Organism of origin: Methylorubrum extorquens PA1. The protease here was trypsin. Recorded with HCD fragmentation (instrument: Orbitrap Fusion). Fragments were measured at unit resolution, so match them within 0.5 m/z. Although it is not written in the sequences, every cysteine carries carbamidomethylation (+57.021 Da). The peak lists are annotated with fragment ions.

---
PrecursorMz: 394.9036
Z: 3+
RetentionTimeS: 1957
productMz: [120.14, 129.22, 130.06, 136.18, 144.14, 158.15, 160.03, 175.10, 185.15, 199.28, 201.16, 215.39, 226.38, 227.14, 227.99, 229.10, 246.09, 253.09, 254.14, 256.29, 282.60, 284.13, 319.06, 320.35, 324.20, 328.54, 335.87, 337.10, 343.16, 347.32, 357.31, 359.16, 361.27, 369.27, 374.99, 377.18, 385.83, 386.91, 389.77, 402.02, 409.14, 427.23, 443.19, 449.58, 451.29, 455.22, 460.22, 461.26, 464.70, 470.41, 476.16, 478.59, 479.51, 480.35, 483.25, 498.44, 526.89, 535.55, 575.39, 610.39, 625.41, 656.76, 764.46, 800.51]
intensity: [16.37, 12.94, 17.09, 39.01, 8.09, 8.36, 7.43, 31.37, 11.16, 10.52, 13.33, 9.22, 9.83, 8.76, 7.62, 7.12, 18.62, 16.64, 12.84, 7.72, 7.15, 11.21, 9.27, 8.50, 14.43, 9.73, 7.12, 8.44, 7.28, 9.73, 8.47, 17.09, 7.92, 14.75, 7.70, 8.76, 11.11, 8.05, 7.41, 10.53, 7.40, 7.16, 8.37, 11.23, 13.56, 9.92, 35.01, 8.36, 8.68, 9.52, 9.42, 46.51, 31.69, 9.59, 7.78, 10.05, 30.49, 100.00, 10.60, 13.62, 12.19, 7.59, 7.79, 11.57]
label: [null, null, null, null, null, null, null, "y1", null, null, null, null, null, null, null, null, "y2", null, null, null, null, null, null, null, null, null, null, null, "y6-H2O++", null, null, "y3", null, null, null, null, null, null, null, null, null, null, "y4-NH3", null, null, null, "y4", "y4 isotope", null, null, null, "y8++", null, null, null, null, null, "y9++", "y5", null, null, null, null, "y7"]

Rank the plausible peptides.
LLRPQDTLAR (prob. 99%)

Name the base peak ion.
The m/z 535.55 peak is y9++, meaning the last 9 residues (LRPQDTLAR), charge 2+.